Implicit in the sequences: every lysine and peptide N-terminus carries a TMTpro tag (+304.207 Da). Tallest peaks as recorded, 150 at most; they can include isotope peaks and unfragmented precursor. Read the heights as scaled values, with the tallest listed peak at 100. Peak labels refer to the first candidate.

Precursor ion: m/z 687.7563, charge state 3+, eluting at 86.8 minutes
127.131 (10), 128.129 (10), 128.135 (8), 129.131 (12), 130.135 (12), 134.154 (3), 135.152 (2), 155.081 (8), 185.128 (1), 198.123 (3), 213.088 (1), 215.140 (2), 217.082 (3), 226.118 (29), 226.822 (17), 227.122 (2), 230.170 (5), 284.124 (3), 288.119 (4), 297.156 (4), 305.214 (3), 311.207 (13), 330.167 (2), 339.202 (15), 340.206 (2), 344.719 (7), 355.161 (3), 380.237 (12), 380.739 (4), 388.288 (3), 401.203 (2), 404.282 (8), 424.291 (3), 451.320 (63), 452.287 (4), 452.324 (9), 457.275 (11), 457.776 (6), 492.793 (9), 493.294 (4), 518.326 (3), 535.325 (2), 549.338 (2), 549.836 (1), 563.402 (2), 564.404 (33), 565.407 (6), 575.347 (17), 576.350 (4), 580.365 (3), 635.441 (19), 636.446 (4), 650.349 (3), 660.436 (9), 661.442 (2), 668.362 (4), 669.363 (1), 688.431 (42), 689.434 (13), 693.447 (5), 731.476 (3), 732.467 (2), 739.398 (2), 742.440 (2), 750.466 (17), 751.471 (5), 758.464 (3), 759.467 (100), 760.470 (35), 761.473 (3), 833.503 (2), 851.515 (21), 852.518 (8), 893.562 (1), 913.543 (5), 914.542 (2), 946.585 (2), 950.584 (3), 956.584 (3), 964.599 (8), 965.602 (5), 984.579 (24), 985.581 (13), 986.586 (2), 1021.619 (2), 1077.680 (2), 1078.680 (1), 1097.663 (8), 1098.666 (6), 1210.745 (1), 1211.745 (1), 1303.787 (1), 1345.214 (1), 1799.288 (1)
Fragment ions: 451.32 -> y1+; 564.40 -> y2+; 635.44 -> y3+; 750.47 -> y4+; 851.52 -> y5+; 964.60 -> y6+; 1077.68 -> y7+; 404.28 -> b1+; 518.33 -> b2+; 575.35 -> b3+; 759.47 -> b5+; 913.54 -> b7+; 984.58 -> b8+; 1097.66 -> b9+; 1210.75 -> b10+; 833.50 -> y5-H2O+; 946.59 -> y6-H2O+; 742.44 -> b5-NH3+; 731.48 -> a5+; 956.58 -> a8+; 155.08 -> int PG; 185.13 -> int IA; 215.14 -> int LT; 217.08 -> int TD; 226.12 -> int APG; 288.12 -> int TDA; 297.16 -> int APGA; 330.17 -> int LTD; 339.20 -> int GIAP; 401.20 -> int LTDA; 452.29 -> int PGAIL; 305.21 -> tag ion; 127.13 -> reporter; 128.13 -> reporter; 128.14 -> reporter; 129.13 -> reporter; 130.14 -> reporter; 134.15 -> reporter; 135.15 -> reporter; 227.12 -> int APG iso1; 340.21 -> int GIAP iso1; 452.32 -> y1+ iso1; 565.41 -> y2+ iso1; 576.35 -> b3+ iso1; 636.45 -> y3+ iso1; 751.47 -> y4+ iso1; 760.47 -> b5+ iso1; 761.47 -> b5+ iso2; 852.52 -> y5+ iso1; 914.54 -> b7+ iso1; 965.60 -> y6+ iso1; 985.58 -> b8+ iso1; 986.59 -> b8+ iso2; 1078.68 -> y7+ iso1; 1098.67 -> b9+ iso1; 1211.75 -> b10+ iso1
Sequences that fit:
#1 VNGIAPGAILTDALK | 99%
Modified residues: only the fixed ones
Precursor mass error: -1.0 ppm
Share of listed intensity explained: 74%
Bonds covered: 12 of 14
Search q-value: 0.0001
Precursor neutral mass: 2060.247 Da
Stretches of unproven order: I4-A5, P6-G7

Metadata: Proteins were digested with trypsin. Spectra from Orbitrap Fusion Lumos.